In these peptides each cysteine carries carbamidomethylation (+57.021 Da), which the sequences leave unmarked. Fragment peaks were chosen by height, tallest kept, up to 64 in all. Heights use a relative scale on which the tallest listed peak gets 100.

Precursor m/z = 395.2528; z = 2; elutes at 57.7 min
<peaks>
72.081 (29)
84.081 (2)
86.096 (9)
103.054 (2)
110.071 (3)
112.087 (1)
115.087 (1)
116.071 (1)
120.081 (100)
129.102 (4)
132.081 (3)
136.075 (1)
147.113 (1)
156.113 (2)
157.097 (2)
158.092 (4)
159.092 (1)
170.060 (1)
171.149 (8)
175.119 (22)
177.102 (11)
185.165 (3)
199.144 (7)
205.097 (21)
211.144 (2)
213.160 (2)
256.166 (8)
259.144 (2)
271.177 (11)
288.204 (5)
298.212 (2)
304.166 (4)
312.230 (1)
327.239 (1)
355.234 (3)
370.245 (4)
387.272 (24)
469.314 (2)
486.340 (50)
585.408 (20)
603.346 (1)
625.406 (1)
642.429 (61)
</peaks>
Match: FGVVVLR
Confidence in the match: 0.99
Modified residues: none
Formula: C38H64N10O8
Share of listed intensity explained: 95%
Taxon: Toxoplasma gondii
Precursor neutral mass: 788.491 Da
Order not shown by the fragments: none
Identified fragments: 175.119 is y(1) | 288.204 is y(2) | 387.272 is y(3) | 486.340 is y(4) | 585.408 is y(5) | 642.429 is y(6) | 205.097 is b(2) | 304.166 is b(3) | 158.092 is y(1)-NH3 | 271.177 is y(2)-NH3 | 370.245 is y(3)-NH3 | 469.314 is y(4)-NH3 | 625.406 is y(6)-NH3 | 177.102 is a(2) | 129.102 is GV-CO internal | 157.097 is GV internal | 171.149 is VV-CO internal | 185.165 is VL-CO internal | 199.144 is VV internal | 213.160 is VL internal | 256.166 is GVV internal | 298.212 is VVV internal | 312.230 is VVL internal | 355.234 is GVVV internal | 72.081 is immonium V | 86.096 is immonium L/I | 112.087 is immonium R-NH3 | 120.081 is immonium F

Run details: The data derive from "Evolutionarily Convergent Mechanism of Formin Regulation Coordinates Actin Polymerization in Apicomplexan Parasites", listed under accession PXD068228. Material from Toxoplasma gondii ME49 was analysed. The sample: strain: ME49; extract: in-gel tryptic digest. Protein cleavage by trypsin. MS instrument: Orbitrap Eclipse.